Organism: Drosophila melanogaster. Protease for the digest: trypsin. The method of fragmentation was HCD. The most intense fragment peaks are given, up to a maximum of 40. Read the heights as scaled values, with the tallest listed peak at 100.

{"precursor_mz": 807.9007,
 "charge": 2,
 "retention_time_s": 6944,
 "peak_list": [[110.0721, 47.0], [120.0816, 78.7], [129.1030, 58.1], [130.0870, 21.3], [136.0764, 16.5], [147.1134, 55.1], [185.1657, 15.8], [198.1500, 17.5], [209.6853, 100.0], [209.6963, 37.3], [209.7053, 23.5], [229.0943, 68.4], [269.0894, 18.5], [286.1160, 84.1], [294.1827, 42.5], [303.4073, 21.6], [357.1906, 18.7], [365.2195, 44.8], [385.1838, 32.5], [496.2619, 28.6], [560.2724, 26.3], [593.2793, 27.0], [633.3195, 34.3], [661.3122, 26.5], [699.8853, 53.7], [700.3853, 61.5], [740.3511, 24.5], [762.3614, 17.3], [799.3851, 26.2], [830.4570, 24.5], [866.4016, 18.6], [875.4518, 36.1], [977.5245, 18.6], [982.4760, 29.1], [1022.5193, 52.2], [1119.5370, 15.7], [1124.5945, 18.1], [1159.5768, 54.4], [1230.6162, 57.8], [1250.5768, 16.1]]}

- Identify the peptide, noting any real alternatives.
  NNGVAHFLEHMAFK (secure)

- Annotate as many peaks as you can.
  imm H = 110.0721, imm F = 120.0816, y1-H2O = 129.1030, y1-NH3 = 130.0870, y1 = 147.1134, b2 = 229.0943, b3-NH3 = 269.0894, b3 = 286.1160, y2 = 294.1827, a4 = 357.1906, y3 = 365.2195, b4 = 385.1838, y4 = 496.2619, b10^2 = 560.2724, b6 = 593.2793, y5 = 633.3195, b12^2 = 661.3122, b7 = 740.3511, y6 = 762.3614, precursor-NH3^2 = 799.3851, y7 = 875.4518, b9 = 982.4760, y8 = 1022.5193, b10 = 1119.5370, y9 = 1159.5768, y10 = 1230.6162, b11 = 1250.5768

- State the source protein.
  Mitochondrial-processing peptidase subunit beta (UQCR-C1, Q9VFF0), residues 79 to 92.

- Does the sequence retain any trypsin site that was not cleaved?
  None present.

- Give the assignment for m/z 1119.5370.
  That's b10 at m/z 1119.5370, in other words the first 10 residues (NNGVAHFLEH), charge 1+.